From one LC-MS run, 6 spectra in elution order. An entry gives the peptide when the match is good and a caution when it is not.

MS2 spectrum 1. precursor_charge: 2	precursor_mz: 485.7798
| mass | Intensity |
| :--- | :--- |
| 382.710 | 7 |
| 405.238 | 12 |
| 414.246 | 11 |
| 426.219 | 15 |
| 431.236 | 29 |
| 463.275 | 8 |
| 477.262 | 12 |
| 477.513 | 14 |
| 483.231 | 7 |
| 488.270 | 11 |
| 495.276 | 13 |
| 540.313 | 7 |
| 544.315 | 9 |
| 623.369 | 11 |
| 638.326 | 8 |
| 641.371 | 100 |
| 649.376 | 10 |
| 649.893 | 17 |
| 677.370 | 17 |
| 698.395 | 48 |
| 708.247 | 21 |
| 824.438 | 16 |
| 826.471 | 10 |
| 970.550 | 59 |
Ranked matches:
* [Carbamidomethyl]-SGKPLHFK 0.70
Precursor neutral mass: 969.545 Da
Interpreted peaks: 431.24 y3 | 544.32 y4 | 641.37 y5 | 540.31 b5 | 677.37 b6 | 824.44 b7 | 405.24 y7-NH3++ | 649.38 a6 | 477.26 precursor-NH3++

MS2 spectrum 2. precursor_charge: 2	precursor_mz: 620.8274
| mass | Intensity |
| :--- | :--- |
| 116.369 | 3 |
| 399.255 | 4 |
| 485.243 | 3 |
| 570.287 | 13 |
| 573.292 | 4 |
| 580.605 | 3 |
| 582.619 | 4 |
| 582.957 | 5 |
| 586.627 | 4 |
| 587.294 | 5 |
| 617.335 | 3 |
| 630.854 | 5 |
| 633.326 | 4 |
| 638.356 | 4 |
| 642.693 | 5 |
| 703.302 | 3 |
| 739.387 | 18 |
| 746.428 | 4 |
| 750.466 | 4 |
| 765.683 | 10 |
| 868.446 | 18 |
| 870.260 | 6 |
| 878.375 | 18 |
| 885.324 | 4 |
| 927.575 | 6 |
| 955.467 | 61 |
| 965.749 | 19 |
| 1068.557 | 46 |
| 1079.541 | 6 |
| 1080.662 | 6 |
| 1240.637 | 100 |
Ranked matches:
* TALSETAKD[Methyl]YK 0.60
* TALSETAK[Methyl]DYK 0.25
These differ only in where the modification sits.
From protein: Haloacid dehalogenase-like hydrolase (P43SY_003764, A0AAD5LAT8) | Precursor neutral mass: 1239.640 Da
Interpreted peaks under the best match: 638.36 y5 | 739.39 y6 | 868.45 y7 | 955.47 y8 | 1068.56 y9 | 1240.64 precursor

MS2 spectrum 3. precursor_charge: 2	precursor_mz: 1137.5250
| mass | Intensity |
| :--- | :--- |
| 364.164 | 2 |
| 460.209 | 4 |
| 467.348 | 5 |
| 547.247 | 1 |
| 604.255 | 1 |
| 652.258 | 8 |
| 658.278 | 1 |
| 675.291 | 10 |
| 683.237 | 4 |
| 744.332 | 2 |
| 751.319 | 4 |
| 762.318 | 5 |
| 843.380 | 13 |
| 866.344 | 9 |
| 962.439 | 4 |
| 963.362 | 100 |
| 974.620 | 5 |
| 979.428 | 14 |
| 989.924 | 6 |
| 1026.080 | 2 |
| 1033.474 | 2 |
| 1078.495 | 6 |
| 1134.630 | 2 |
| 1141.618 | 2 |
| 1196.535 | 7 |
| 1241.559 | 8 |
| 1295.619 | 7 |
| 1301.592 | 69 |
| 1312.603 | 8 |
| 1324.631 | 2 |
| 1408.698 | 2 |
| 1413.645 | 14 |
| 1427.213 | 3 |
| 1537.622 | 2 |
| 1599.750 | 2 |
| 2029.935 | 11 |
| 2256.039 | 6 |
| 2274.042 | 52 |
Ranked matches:
* [Carbamidomethyl]-VSTDSGASVTAYVLDVC[Carbamidomethyl]QGC[Carbamidomethyl]K 0.70
Precursor neutral mass: 2273.035 Da
Interpreted peaks: 364.16 y3 | 652.26 y5 | 751.32 y6 | 866.34 y7 | 979.43 y8 | 1078.50 y9 | 1241.56 y10 | 1312.60 y11 | 1413.65 y12 | 1599.75 y14 | 460.21 b4 | 604.26 b6 | 675.29 b7 | 762.32 b8 | 962.44 b10 | 1033.47 b11 | 1196.54 b12 | 1295.62 b13 | 1408.70 b14 | 843.38 b9-H2O | 2274.04 precursor

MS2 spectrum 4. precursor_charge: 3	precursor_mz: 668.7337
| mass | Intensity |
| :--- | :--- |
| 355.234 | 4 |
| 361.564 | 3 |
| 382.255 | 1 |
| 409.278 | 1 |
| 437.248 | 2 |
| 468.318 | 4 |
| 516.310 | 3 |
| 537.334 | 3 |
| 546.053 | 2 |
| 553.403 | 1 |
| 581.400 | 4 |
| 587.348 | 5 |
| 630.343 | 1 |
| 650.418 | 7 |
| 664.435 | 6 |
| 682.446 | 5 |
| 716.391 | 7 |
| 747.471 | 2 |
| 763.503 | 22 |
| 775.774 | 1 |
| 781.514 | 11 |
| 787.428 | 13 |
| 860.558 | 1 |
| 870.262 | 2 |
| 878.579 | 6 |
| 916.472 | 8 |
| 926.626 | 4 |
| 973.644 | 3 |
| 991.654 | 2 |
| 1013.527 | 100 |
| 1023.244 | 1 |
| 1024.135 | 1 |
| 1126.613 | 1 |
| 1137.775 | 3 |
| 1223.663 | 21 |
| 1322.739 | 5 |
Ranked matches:
* [Carbamidomethyl]-LLALLTVPLPEAEADIIR 0.65
Precursor neutral mass: 2003.179 Da
Interpreted peaks: 516.31 y4 | 587.35 y5 | 716.39 y6 | 787.43 y7 | 916.47 y8 | 1013.53 y9 | 1126.61 y10 | 1223.66 y11 | 1322.74 y12 | 355.23 b3 | 468.32 b4 | 581.40 b5 | 682.45 b6 | 781.51 b7 | 878.58 b8 | 991.65 b9 | 664.44 b6-H2O | 763.50 b7-H2O | 860.56 b8-H2O | 973.64 b9-H2O | 553.40 a5

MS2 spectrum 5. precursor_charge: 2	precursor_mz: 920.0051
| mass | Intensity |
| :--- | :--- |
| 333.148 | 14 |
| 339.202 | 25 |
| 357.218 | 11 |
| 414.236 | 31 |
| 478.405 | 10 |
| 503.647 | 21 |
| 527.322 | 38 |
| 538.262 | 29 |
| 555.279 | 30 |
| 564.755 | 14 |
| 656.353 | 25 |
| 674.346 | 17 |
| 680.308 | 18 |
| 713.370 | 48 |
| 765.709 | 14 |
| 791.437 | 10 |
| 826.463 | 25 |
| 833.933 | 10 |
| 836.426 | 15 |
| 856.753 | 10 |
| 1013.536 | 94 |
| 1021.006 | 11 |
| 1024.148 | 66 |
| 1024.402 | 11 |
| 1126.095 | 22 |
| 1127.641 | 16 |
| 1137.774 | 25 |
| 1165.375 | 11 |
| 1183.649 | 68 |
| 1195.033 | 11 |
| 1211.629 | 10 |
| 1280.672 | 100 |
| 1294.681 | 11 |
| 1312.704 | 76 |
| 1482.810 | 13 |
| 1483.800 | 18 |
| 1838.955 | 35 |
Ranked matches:
* [Carbamidomethyl]-LSVGIEGLPDIIADLEK 0.40
Precursor neutral mass: 1837.996 Da
Interpreted peaks: 1013.54 y9 | 1183.65 y11 | 1312.70 y12 | 1482.81 y14 | 791.44 y15++ | 357.22 b3 | 414.24 b4 | 527.32 b5 | 656.35 b6 | 713.37 b7 | 826.46 b8 | 1294.68 y12-H2O | 339.20 b3-H2O

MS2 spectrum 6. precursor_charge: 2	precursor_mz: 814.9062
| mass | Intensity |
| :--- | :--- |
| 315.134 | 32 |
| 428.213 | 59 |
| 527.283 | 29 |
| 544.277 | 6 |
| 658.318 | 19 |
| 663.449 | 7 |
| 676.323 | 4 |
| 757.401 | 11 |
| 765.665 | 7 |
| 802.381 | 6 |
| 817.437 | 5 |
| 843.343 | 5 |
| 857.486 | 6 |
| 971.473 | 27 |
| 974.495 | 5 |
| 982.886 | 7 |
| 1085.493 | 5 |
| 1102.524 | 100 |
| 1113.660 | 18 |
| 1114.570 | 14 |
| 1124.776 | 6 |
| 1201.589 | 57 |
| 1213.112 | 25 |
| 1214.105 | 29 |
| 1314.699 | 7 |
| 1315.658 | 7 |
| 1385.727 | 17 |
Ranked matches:
* [Carbamidomethyl]-DAALVMDVVNSFYK 0.70
Precursor neutral mass: 1627.798 Da
Interpreted peaks: 544.28 y4 | 757.40 y6 | 1102.52 y9 | 1201.59 y10 | 1314.70 y11 | 1385.73 y12 | 315.13 b3 | 428.21 b4 | 527.28 b5 | 658.32 b6 | 971.47 b9 | 1085.49 y9-NH3

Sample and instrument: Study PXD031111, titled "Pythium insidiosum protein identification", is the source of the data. Sample from Pythium sp. PV So7. The sample: strain: Pi-S; material: cell-free culture filtrate; medium: Sabouraud dextrose broth; time: 7 days; treatment: 37 °C (body temperature). Enzyme: trypsin. The measurements were made on Bruker Daltonics micrOTOF series.